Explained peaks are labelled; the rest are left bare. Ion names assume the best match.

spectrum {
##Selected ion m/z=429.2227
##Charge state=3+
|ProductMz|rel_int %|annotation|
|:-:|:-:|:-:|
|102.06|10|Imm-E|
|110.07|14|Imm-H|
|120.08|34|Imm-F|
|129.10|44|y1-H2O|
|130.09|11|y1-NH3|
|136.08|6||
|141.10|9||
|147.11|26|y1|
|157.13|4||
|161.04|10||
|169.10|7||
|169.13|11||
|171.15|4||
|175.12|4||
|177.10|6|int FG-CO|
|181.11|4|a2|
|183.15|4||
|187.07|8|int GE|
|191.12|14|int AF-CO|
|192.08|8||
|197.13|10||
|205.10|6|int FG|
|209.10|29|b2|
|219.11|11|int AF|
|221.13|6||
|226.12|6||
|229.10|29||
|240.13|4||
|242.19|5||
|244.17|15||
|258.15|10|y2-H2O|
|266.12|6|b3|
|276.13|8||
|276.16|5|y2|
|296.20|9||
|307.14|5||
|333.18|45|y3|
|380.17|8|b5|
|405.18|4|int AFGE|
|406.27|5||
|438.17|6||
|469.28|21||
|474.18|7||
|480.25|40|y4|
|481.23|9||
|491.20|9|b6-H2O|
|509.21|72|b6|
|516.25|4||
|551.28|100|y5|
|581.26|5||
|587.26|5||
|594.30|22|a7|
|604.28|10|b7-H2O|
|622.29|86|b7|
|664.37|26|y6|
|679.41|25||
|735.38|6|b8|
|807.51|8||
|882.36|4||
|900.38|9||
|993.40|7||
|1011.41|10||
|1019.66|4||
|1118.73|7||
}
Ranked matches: {"AHGGGELIAFGEK": "99%"}
Measured neutral mass: 1284.646 Da
Order not fixed by the main ion series: A1-H2

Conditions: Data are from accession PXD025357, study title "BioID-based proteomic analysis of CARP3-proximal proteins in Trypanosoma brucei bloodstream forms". This one is from Trypanosoma brucei. The proteins underwent trypsin digestion. Tandem mass spectra were obtained on Q Exactive. Where isotope peaks gave a fragment's charge, it was converted to its singly charged m/z.